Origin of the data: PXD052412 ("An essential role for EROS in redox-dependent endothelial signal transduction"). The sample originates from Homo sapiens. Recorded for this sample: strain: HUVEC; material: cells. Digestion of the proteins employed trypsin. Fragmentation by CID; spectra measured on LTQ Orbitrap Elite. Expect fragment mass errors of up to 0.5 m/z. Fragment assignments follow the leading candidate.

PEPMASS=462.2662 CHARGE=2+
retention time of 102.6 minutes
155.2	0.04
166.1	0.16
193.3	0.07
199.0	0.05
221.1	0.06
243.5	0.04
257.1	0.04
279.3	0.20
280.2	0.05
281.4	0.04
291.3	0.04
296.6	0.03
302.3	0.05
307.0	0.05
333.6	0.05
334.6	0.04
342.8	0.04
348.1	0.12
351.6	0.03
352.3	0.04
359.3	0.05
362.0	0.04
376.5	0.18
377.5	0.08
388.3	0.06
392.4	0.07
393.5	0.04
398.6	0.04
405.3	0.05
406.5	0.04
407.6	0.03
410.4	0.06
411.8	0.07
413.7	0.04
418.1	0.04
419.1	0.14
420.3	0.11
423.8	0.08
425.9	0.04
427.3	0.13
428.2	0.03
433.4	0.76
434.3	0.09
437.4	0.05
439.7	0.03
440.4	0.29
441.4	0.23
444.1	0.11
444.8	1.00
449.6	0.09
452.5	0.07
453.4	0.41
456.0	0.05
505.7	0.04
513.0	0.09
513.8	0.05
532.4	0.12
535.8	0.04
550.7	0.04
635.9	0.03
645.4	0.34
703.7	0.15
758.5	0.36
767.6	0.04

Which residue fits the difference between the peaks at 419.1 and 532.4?
They sit 113.3 apart, and that matches leucine or isoleucine (L/I) (residue mass 113.1).

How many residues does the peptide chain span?
8 residues.

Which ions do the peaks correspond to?
166.1: y1, 193.3: a2, 221.1: b2, 279.3: y2, 392.4: y3, 419.1: b4, 453.4: p-H2O²⁺, 532.4: b5, 645.4: b6, 703.7: y6, 758.5: b7

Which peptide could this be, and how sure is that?
GYPTLLLF
Estimated probability: 0.95